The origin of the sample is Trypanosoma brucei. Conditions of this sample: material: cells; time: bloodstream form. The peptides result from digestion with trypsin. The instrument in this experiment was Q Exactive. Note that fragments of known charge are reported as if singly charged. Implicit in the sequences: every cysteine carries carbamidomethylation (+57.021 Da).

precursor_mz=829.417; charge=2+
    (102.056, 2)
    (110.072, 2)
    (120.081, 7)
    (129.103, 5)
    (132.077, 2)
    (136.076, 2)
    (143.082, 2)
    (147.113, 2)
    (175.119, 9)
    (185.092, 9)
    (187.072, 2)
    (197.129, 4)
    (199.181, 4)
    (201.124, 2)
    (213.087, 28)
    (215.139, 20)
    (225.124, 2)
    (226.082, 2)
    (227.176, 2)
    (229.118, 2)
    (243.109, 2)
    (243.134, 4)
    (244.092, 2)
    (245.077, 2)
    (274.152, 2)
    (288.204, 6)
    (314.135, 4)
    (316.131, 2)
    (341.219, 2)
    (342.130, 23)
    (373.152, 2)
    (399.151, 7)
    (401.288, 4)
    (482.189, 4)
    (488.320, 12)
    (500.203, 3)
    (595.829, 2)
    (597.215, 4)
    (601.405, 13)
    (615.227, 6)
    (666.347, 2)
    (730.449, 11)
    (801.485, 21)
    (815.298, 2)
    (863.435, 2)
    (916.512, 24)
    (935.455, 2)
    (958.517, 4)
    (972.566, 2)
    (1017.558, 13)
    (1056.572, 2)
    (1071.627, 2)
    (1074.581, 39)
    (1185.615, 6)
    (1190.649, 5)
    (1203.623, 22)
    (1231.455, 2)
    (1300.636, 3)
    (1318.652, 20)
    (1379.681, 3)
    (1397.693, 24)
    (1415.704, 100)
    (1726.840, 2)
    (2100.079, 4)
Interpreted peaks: {"a1": 102.056, "y1": 175.119, "PD-28 internal": 185.092, "EG internal": 187.072, "IL-28 internal": 199.181, "LS internal": 201.124, "PD internal": 213.087, "a2": 215.139, "b2-18": 225.124, "IL internal": 227.176, "b2": 243.134, "DE internal": 245.077, "y2": 288.204, "PDE internal": 342.130, "PDEG internal": 399.151, "y3": 401.288, "y4": 488.320, "PDEGT internal": 500.203, "y5": 601.405, "PDEGTD internal": 615.227, "y6": 730.449, "y7": 801.485, "y8": 916.512, "y9": 1017.558, "y10-18": 1056.572, "y10": 1074.581, "y11-18": 1185.615, "y11": 1203.623, "y12-18": 1300.636, "y12": 1318.652, "y13-18": 1397.693, "y13": 1415.704}
Candidates:
1. ELPDEGTDAELSILR	0.99
Modifications: none | Theoretical neutral mass: 1656.8206 Da | Matched intensity: 84% | Cleavages seen: 13 of 14 | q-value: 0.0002 | From protein: Syntaxin, putative (Tb09.211.3920, Q38DB7) | Organism: Trypanosoma brucei | Order not shown by the fragments: E1-L2